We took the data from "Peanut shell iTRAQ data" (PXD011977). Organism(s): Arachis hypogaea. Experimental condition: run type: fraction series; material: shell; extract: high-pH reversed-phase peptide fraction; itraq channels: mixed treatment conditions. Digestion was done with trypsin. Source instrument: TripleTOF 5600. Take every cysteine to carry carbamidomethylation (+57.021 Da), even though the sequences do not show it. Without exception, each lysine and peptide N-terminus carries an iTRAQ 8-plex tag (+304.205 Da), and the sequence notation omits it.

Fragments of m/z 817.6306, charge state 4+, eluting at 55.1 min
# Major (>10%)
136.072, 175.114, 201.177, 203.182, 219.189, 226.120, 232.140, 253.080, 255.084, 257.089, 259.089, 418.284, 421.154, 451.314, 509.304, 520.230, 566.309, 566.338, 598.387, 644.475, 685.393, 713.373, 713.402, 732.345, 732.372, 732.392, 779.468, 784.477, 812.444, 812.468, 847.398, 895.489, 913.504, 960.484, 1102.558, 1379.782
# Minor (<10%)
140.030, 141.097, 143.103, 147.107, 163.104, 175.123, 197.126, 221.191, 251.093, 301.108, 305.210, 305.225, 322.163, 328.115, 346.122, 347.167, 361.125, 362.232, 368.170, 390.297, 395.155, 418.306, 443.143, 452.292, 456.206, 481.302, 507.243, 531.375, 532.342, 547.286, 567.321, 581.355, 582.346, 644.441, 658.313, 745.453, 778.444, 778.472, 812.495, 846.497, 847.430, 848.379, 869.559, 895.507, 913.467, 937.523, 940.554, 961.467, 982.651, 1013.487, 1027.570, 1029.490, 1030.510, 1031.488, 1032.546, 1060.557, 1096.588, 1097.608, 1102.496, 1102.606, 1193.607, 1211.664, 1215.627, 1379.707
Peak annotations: 175.123 is y1 +R; 232.140 is y2 +G; 347.167 is y3 +D; 547.286 is y5 +SL; 732.372 is y7 +GQ; 847.398 is y8 +D; 960.484 is y9 +L; 1102.558 is y11 +AA; 1215.627 is y12 +I; 362.232 is b1 +G; 509.304 is b2 +F; 566.338 is b3 +G; 713.402 is b4 +F; 812.468 is b5 +V; 913.504 is b6 +T; 1060.557 is b7 +M(+15.99); 658.313 is y6-NH3; 1013.487 is y10-H2O; 895.507 is b6-H2O; 481.302 is a2
Candidate sequences:
- GFGFVTM(+15.99)TDESEMNDAIAALDGQSLDGR | 80%
- GFGFVTMTDESEM(+15.99)NDAIAALDGQSLDGR | 15%
Too few site-determining ions to place the modification firmly.
Neutral mass: 3266.493 Da